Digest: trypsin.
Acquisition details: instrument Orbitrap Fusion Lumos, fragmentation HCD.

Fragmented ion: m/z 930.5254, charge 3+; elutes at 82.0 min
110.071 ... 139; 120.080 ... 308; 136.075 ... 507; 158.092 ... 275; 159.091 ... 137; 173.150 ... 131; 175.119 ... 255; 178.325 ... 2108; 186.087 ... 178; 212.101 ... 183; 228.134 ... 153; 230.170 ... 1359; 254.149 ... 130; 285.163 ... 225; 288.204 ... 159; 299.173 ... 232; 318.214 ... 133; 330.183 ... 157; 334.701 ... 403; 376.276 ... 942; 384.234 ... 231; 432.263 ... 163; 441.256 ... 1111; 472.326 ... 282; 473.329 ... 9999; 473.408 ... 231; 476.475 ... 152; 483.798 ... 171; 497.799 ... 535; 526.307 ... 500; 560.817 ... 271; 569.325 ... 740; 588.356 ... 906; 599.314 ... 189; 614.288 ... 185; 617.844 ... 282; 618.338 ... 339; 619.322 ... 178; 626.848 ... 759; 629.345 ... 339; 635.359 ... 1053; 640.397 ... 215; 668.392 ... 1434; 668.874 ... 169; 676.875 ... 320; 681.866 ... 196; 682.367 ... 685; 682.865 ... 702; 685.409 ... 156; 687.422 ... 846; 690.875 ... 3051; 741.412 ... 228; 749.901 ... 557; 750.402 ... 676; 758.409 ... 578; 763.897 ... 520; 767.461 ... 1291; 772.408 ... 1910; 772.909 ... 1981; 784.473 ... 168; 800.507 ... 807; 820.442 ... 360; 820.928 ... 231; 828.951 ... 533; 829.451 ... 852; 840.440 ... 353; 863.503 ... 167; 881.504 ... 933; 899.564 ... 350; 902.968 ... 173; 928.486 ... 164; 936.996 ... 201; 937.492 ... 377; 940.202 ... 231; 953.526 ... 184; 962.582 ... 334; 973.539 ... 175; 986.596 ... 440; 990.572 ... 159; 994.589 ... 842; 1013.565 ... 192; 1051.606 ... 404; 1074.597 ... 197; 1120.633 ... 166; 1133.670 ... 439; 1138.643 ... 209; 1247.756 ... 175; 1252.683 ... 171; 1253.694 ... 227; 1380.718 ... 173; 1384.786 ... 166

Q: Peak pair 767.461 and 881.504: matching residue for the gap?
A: The observed gap, 114.043, agrees with the residue mass of asparagine (N), 114.043.

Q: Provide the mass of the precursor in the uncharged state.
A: By the relation M = (m/z − 1.00728) × 3, M is 2788.554 Da.

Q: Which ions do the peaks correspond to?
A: 376.276 y1, 473.329 y2, 588.356 y3, 687.422 y4, 800.507 y5, 1133.670 y8, 432.263 b2, 569.325 b3, 285.163 b3^2, 668.392 b4, 334.701 b4^2, 767.461 b5, 384.234 b5^2, 881.504 b6, 441.256 b6^2, 994.589 b7, 497.799 b7^2, 1051.606 b8, 526.307 b8^2, 1138.643 b9, 1252.683 b10, 626.848 b10^2, 690.875 b11^2, 772.408 b12^2, 828.951 b13^2, 1120.633 b9-H2O, 560.817 b9-H2O^2, 617.844 b10-H2O^2, 618.338 b10-NH3^2, 681.866 b11-H2O^2, 682.367 b11-NH3^2, 763.897 b12-NH3^2, 820.442 b13-NH3^2, 936.996 b15-H2O^2, 937.492 b15-NH3^2, 640.397 a4, 228.134 internal NL, 110.071 H immonium, 120.080 F immonium, 136.075 Y immonium, 230.170 whole tag, 682.865 b11-NH3^2+i, 772.909 b12^2+i, 829.451 b13^2+i, 1253.694 b10+i

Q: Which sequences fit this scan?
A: [+229.1629]-TTHVVNLGSNQYLFSVIVDPK[+229.1629]
P(correct): 99%

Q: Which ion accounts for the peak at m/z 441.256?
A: mz=441.256; ion=b6^2; description=the first 6 residues (TTHVVN), charge 2+

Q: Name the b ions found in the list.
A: b2, b3, b4, b5, b6, b7, b8, b9, b10, b11, b12 and b13.

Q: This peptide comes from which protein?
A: NudC domain-containing protein 1 (NUDCD1, Q96RS6), residues 430 to 450.